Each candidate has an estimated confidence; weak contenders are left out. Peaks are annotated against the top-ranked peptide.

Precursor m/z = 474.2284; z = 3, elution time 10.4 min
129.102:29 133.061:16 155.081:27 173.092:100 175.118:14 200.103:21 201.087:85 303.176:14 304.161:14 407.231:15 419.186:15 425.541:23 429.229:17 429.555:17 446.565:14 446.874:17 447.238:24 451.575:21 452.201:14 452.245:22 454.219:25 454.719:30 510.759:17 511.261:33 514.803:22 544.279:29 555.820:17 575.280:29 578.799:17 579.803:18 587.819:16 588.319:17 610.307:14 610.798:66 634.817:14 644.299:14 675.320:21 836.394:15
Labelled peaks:
173.092  a2
175.118  y1
201.087  b2
303.176  y2
454.219  y7 2+
510.759  y8 2+
575.280  y9 2+
578.799  y10-CH4SO 2+
610.798  y10 2+
644.299  y5-CH4SO
675.320  y11 2+
836.394  y6
Putative peptide: AEAQ[Deamidated]IAKM[Oxidation]EEQR - probable
Mods: deamidation on Q4 and oxidation on M8
Chemical formula: C57H97N17O23S
Backbone bonds with an ion: 8 of 11
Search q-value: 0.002
Precursor neutral mass: 1419.663 Da

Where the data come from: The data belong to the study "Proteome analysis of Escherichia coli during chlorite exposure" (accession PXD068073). Sample from Escherichia coli. Proteins were cut into peptides with trypsin. Run on Orbitrap Astral.